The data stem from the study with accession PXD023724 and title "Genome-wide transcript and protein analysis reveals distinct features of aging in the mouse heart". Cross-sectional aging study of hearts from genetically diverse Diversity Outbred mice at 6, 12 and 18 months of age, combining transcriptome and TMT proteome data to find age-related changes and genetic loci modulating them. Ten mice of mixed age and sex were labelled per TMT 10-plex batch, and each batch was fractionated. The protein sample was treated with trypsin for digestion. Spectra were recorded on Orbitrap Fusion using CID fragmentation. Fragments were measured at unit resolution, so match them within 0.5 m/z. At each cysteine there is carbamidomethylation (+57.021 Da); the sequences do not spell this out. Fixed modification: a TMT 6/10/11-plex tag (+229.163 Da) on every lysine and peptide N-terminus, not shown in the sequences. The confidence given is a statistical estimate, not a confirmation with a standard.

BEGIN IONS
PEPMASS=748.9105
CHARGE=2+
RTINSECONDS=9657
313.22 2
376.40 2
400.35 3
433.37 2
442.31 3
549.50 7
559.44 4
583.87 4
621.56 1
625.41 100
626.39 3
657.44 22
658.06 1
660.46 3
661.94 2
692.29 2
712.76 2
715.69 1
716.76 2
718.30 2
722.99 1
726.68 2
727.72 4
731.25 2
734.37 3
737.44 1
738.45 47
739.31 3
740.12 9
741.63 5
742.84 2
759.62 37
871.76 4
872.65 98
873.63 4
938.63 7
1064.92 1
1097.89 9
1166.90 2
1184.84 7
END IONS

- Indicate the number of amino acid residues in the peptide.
  12 residues.

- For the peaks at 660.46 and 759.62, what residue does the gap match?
  Observed difference: 99.16. Matching residue: valine (V). Residue mass: 99.07.

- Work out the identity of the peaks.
  313.22 [y2], 400.35 [y3], 625.41 [y6], 738.45 [y7], 938.63 [y9], 559.44 [b3], 660.46 [b4], 759.62 [b5], 872.65 [b6], 1097.89 [b9], 1184.84 [b10], 442.31 [b2-H2O], 741.63 [b5-H2O], 1166.90 [b10-H2O], 740.12 [p-H2O^2], 626.39 [y6 M+1], 739.31 [y7 M+1], 873.63 [b6 M+1]

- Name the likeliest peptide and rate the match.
  ETVTVLPGASFF [very strong]

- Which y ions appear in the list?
  y2, y3, y6, y7 and y9.

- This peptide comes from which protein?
  Succinyl-CoA:3-ketoacid coenzyme A transferase 1, mitochondrial (Oxct1, Q9D0K2), residues 369 to 380.

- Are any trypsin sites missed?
  Missed cleavages: none.